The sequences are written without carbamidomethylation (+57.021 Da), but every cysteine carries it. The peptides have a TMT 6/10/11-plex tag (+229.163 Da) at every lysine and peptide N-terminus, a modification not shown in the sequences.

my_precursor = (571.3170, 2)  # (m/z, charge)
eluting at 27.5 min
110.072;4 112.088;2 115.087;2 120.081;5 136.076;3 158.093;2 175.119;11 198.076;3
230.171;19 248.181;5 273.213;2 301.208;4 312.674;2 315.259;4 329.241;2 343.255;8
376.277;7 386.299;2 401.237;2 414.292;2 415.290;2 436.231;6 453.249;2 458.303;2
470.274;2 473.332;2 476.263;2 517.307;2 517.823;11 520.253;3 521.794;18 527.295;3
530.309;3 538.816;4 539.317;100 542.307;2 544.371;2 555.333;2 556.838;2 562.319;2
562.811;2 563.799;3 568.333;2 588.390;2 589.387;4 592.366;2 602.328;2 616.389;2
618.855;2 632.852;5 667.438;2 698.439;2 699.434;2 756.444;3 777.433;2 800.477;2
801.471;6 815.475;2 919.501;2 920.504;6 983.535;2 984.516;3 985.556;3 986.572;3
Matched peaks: y1 = 175.119, b1 = 301.208, b2 = 414.292, b4 = 616.389, y1-NH3 = 158.093, b6-CH4SO = 756.444, a1 = 273.213, a2 = 386.299, a4 = 588.390, prec-CH4SO^2 = 539.317, prec-H2O^2 = 562.319, prec-NH3^2 = 562.811, immonium R-NH3 = 112.088, immonium F = 120.081, intact tag = 230.171
Likeliest peptide: ALTTM(ox)GFR
Est. probability: 90%
PTMs: oxidation on M5; Monoisotopic mass: 1140.6164 Da; Error: +2.6 ppm; Intensity explained: 49%; Bonds covered: 4 of 7

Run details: Source organism: Rattus norvegicus. Sample conditions: material: adenohypophysis; multiplexed conditions: negative control and GnRH (gonadorelin) treated. Protein cleavage by trypsin. The spectra come from Q Exactive HF, and fragmentation was by HCD.